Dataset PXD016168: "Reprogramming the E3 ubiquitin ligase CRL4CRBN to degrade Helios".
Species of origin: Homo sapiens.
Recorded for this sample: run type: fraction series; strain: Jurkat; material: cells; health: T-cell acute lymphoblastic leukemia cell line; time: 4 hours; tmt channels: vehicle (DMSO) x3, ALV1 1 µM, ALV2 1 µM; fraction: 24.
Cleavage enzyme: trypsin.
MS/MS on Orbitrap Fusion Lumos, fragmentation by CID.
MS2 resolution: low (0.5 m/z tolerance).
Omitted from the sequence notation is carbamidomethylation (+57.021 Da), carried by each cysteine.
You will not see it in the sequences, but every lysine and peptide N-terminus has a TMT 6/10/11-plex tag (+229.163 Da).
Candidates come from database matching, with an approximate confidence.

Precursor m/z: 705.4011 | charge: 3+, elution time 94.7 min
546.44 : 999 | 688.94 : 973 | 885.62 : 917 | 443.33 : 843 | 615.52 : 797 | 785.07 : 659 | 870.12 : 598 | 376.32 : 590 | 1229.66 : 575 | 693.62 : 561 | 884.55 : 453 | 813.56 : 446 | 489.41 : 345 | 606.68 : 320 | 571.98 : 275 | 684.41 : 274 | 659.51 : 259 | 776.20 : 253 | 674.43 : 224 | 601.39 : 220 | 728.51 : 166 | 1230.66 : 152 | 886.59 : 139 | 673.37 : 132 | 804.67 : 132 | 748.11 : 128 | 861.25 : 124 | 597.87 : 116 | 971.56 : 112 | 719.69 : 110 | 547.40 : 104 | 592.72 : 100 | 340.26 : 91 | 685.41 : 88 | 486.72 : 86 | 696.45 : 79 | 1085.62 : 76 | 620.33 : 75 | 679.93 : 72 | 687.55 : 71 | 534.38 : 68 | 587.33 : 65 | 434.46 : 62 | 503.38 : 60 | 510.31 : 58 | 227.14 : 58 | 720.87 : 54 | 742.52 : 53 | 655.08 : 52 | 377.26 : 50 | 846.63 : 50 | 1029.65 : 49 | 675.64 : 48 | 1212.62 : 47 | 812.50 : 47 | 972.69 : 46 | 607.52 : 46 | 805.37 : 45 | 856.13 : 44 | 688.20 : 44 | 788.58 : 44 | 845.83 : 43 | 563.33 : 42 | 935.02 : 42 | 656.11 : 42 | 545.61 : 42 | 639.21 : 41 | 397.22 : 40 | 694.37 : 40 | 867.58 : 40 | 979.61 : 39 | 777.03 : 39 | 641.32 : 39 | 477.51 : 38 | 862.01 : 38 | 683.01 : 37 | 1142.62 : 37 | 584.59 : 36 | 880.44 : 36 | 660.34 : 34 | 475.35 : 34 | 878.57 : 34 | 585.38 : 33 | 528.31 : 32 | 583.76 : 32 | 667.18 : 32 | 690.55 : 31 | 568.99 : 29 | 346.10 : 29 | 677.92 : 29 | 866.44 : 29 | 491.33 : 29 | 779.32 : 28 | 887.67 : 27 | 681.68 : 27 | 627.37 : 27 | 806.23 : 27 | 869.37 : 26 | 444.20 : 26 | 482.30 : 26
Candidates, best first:
1. TQQSPISNGSPELGIK | confident, 99%
PTMs: only the fixed ones; Calculated monoisotopic mass: 2113.1785 Da; Error: +1.4 ppm; Intensity explained: 57%; Bond coverage: 12 of 15; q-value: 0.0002; Protein match: ETS-related transcription factor Elf-2 (ELF2, Q15723); Taxon: Homo sapiens; Residues whose order the peaks leave open: T1-Q3, P5-I6
Identified fragments: y_3 at 546.44, y_6 at 885.62, b_10(2+) at 615.52, b_13(2+) at 785.07, b_15(2+) at 870.12, y_1 at 376.32, b_10 at 1229.66, b_6 at 884.55, b_14(2+) at 813.56, y_2 at 489.41, b_9(2+) at 571.98, y_4 at 659.51, b_13-H2O(2+) at 776.20, b_4 at 674.43, b_12(2+) at 728.51, y_6 isotope at 886.59, b_14-H2O(2+) at 804.67, b_15-H2O(2+) at 861.25, b_7 at 971.56, b_12-H2O(2+) at 719.69, y_3 isotope at 547.40, b_8 at 1085.62, b_3 at 587.33, y_1 isotope at 377.26, y_8 at 1029.65, y_5 at 788.58, b_9 at 1142.62, y_4 isotope at 660.34